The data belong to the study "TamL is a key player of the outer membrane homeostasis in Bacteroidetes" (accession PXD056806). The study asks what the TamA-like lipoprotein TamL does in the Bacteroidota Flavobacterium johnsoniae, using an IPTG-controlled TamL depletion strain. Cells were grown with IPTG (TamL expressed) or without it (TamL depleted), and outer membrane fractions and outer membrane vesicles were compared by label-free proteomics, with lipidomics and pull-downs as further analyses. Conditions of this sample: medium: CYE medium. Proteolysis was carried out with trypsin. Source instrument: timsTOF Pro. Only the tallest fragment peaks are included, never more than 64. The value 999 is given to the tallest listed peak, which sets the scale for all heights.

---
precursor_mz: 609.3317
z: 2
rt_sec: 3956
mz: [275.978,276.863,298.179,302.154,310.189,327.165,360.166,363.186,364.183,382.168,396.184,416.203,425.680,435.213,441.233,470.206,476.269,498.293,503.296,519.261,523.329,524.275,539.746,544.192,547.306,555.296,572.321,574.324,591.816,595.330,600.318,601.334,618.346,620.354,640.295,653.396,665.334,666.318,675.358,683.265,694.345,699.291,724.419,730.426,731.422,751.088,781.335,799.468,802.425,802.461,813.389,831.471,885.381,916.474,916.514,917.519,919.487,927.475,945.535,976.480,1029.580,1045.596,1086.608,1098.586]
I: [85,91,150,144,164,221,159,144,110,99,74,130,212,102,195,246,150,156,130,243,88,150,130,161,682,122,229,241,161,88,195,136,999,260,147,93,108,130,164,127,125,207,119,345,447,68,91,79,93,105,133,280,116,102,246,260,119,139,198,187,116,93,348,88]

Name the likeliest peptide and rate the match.
MGLNAIAAIESK [99%]

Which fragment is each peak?
363.19 → y(3)
476.27 → y(4)
547.31 → y(5)
618.35 → y(6)
731.42 → y(7)
802.46 → y(8)
916.51 → y(9)
1029.58 → y(10)
1086.61 → y(11)
302.15 → b(3)
416.20 → b(4)
600.32 → b(6)
470.21 → b(5)-NH3
572.32 → a(6)
917.52 → y(9) isotope

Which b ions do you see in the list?
b3, b4 and b6.

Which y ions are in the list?
y3, y4, y5, y6, y7, y8, y9, y10 and y11.

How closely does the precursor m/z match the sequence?
The m/z calculates to 609.3316, so the error is +0.2 ppm.

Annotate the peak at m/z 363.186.
m/z 363.186 is due to y(3), that is, the last 3 residues (ESK), charge 1+.